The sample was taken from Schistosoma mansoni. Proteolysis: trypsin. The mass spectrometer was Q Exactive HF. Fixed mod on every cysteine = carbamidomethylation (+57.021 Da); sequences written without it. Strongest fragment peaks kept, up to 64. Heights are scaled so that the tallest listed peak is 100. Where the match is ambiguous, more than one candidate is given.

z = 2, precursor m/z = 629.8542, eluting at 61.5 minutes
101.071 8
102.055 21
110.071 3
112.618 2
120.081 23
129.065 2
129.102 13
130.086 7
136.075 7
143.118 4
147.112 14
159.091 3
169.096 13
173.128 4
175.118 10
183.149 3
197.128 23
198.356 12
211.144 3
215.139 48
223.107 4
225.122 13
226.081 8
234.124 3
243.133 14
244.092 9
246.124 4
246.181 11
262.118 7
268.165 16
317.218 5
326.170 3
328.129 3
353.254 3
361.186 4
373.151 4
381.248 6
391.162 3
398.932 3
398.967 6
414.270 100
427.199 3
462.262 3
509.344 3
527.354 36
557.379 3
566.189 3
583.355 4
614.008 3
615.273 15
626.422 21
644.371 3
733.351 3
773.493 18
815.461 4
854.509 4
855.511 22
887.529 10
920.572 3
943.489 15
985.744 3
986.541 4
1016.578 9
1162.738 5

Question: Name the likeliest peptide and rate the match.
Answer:
- ELENFVLPAVK (confidence 99%)

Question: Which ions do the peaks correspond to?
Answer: a(1) at 102.055, imm. F at 120.081, y(1)-H2O at 129.102, y(1)-NH3 at 130.086, y(1) at 147.112, PA internal at 169.096, LP-CO internal at 183.149, LP internal at 211.144, a(2) at 215.139, b(2)-H2O at 225.122, EN-H2O internal at 226.081, NF-CO internal at 234.124, b(2) at 243.133, EN internal at 244.092, y(2) at 246.181, NF internal at 262.118, PAV internal at 268.165, y(3) at 317.218, NFV internal at 361.186, ENF-H2O internal at 373.151, VLPA internal at 381.248, ENF internal at 391.162, y(4) at 414.270, y(5) at 527.354, b(5)-H2O at 615.273, y(6) at 626.422, y(7) at 773.493, y(8) at 887.529, y(9) at 1016.578